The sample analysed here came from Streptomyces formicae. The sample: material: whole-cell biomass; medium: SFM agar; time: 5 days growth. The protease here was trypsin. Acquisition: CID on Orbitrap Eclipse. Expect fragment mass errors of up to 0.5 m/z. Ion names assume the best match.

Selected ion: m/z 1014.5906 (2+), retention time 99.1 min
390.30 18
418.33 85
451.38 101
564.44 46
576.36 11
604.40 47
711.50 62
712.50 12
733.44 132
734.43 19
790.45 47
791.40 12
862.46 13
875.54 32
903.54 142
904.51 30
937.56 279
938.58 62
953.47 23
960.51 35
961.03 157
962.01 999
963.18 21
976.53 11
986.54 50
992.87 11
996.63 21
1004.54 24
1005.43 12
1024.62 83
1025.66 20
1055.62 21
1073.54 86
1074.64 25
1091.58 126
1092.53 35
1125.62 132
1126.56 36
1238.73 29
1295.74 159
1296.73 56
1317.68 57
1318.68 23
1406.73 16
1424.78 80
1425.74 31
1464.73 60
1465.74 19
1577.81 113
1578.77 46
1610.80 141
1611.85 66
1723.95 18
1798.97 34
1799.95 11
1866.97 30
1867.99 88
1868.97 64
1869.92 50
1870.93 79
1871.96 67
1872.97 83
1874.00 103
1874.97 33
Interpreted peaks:
451.38 → y1 +K[TMTpro]
564.44 → y2 +L
711.50 → y3 +F
937.56 → y5 +PE
1024.62 → y6 +S
1125.62 → y7 +T
1238.73 → y8 +L
1295.74 → y9 +G
1424.78 → y10 +E
1610.80 → y11 +W
418.33 → b1 +[TMTpro]-L
604.40 → b2 +W
733.44 → b3 +E
790.45 → b4 +G
903.54 → b5 +L
1004.54 → b6 +T
1091.58 → b7 +S
1317.68 → b9 +PE
1464.73 → b10 +F
1577.81 → b11 +L
1406.73 → y10-H2O
986.54 → b6-H2O
1073.54 → b7-H2O
390.30 → a1
576.36 → a2
875.54 → a5
712.50 → y3 M+1
734.43 → b3 M+1
791.40 → b4 M+1
904.51 → b5 M+1
938.58 → y5 M+1
1005.43 → b6 M+1
1025.66 → y6 M+1
1074.64 → b7-H2O M+1
1092.53 → b7 M+1
1126.56 → y7 M+1
1296.73 → y9 M+1
1318.68 → b9 M+1
1425.74 → y10 M+1
1465.74 → b10 M+1
1578.77 → b11 M+1
1611.85 → y11 M+1
Call: [TMTpro]-LWEGLTSPEFLK[TMTpro]
Reliability: firm
Precursor error: +3.8 ppm | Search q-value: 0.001 | Source protein: Transcriptional regulator, ArsR family (KY5_7522c, A0A291QL40) | Protein positions: 122-133 | Protein's organism: Streptomyces formicae | Neutral mass: 2027.167 Da | Order not shown by the fragments: P8-E9